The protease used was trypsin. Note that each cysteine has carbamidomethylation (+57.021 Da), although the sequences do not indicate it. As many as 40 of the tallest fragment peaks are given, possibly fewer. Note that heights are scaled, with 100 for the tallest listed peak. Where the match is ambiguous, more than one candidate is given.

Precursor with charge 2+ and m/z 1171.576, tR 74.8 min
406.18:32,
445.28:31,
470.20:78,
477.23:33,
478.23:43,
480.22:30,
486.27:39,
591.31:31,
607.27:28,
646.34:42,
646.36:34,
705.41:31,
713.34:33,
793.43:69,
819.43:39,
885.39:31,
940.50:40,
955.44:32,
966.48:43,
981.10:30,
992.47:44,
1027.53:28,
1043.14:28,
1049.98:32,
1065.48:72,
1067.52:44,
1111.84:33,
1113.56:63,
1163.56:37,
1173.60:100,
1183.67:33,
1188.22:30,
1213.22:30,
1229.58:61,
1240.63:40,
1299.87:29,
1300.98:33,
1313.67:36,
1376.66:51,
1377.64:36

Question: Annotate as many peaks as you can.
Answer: y4 445.28, y6 646.34, y7 793.43, y8 940.50, y9 1027.53, y11 1229.58, y12 1376.66, y19^2 1065.48, b6 591.31, b8 819.43, b9 966.48, b10 1113.56, b5-H2O 486.27

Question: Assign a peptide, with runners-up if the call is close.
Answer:
* VIFSGSLDFFSDSFFNSAVQK | very high, 99%

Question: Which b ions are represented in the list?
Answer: b6, b8, b9 and b10.

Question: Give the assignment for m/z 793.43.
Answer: The signal at m/z 793.43 corresponds to y7, namely the last 7 residues (FNSAVQK), charge 1+.